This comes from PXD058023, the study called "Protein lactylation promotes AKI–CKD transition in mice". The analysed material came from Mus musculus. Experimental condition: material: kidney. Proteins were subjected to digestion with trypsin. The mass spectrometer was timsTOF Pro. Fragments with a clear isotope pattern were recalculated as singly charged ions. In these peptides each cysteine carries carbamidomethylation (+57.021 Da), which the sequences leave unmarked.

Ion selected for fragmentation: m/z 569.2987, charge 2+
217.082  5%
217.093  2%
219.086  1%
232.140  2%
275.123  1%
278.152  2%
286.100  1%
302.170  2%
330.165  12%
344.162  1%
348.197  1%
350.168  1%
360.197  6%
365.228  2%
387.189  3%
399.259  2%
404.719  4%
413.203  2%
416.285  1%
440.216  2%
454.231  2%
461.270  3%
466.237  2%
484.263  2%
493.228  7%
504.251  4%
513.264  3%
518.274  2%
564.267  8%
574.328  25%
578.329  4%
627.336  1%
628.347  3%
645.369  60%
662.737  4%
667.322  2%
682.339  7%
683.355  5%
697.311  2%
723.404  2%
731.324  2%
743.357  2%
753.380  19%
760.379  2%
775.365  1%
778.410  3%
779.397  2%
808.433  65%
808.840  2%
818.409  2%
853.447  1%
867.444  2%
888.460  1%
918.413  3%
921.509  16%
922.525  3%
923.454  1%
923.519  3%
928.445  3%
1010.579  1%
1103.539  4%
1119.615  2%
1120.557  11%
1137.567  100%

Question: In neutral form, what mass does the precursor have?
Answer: The calculation (m/z − 1.00728) × 2 returns 1136.583 Da.

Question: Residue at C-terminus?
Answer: It is arginine (R).

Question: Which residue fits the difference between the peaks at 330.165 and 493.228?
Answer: The step is 163.063; tyrosine (Y) has residue mass 163.063 and matches it.

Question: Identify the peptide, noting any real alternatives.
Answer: TDLYAK[hydroxyisobutyryl]QGR (0.90)

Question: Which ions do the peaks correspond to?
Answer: 217.082 (b2), 232.140 (y2), 302.170 (a3), 330.165 (b3), 360.197 (y3), 404.719 (y6++), 461.270 (y7++), 493.228 (b4), 564.267 (b5), 574.328 (y4), 628.347 (y5-NH3), 645.369 (y5), 760.379 (b6-H2O), 778.410 (b6), 808.433 (y6), 888.460 (b7-H2O), 921.509 (y7)

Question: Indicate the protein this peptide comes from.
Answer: Structural maintenance of chromosomes protein 3 (Smc3, Q9CW03), residues 373 to 381.